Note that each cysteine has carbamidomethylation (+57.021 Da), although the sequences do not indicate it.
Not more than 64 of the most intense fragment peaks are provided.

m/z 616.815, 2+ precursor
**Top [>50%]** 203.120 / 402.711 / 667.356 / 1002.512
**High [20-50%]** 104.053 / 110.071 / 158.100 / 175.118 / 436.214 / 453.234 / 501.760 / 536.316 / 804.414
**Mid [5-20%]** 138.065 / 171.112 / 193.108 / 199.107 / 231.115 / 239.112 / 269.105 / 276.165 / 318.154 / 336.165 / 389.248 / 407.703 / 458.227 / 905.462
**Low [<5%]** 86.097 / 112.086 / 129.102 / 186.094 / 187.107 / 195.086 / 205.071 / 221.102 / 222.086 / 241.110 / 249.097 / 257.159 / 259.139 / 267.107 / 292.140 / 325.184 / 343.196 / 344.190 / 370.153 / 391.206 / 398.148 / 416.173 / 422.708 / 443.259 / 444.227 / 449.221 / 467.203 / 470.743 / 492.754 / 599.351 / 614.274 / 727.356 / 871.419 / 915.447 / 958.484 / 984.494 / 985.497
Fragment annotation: y1 (175.118), y2 (276.165), y3 (389.248), y4 (536.316), y5 (667.356), y6 (804.414), y6++ (402.711), y7 (905.462), y7++ (453.234), y8 (1002.512), y8++ (501.760), b2 (231.115), y2-NH3 (259.139), y7-H2O++ (444.227), y8-H2O (984.494), y8-H2O++ (492.754), a2 (203.120), internal PT-CO (171.112), internal PT (199.107), internal TH-H2O (221.102), internal TH (239.112), internal HM-CO (241.110), internal HM (269.105), internal PTH-H2O (318.154), internal PTH (336.165), internal THM (370.153), internal HMF (416.173), internal PTHM (467.203), internal PTHMF (614.274), internal PTHMFL (727.356), Imm-L/I (86.097), Imm-M (104.053), Imm-H (110.071), Imm-R-NH3 (112.086), y8-H2O 13C (985.497)
Possible peptides:
1. MVPTHMFLTR [0.99]
PTMs: none
Theoretical neutral mass: 1231.6206 Da
Protein: Pyruvoyl-dependent arginine decarboxylase AaxB (pdaD, A0A0K2GIA2)
Organism: Nitrospira moscoviensis
Measured neutral mass: 1231.615 Da

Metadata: Organism(s): Nitrospira moscoviensis. Experimental condition: run type: fraction series; strain: M-1; genome: NZ_CP011801.1; material: cells; medium: NOB mineral salts medium with nitrite; setting: membrane bioreactor, steady state; extract: soluble protein fraction, high pH reversed-phase fractionated; fraction: high pH fraction 8. The sample was digested using trypsin. Run on Q Exactive.